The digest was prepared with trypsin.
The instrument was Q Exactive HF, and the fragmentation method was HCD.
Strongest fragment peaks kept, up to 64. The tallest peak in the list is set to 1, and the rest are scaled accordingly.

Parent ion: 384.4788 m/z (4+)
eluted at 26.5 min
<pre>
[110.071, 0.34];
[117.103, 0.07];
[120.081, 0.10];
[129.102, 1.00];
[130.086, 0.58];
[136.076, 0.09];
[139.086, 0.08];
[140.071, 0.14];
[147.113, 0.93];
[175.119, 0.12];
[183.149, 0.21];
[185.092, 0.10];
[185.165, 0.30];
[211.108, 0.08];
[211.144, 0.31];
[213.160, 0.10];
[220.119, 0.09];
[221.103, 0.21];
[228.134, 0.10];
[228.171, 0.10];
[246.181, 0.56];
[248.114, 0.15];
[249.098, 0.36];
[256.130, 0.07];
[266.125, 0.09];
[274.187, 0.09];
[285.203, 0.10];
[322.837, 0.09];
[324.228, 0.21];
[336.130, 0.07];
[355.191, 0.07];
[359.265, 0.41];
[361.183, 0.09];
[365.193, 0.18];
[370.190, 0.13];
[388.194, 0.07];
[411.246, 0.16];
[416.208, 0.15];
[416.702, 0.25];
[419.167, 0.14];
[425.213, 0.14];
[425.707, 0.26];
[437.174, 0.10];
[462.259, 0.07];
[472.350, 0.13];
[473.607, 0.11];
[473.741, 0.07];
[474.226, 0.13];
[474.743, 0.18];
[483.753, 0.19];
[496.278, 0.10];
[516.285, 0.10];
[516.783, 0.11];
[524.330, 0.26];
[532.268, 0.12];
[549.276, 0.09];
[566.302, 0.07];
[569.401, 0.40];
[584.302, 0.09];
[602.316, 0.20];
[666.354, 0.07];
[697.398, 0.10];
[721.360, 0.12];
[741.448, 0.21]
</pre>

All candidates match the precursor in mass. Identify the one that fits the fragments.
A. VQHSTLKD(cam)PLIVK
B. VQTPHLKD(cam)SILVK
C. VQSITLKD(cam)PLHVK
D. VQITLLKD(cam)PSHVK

VQHSTLKD(cam)PLIVK, listed as A. The b and y ion matches total 13 for A, 6 for B, 3 for C and 4 for D.

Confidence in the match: 0.90
Annotated peaks: 110.071 Imm-H, 129.102 y(1)-H2O, 130.086 y(1)-NH3, 147.113 y(1), 211.108 b(2)-NH3, 228.134 b(2), 228.171 y(2)-H2O, 246.181 y(2), 285.203 y(5) 2+, 322.837 b(8) 3+, 324.228 int(PLI), 355.191 b(9) 3+, 359.265 y(3), 365.193 b(3), 472.350 y(4), 474.743 b(8)-H2O 2+, 483.753 b(8) 2+, 496.278 int(D(cam)PLI), 569.401 y(5), 666.354 b(6), 741.448 y(6)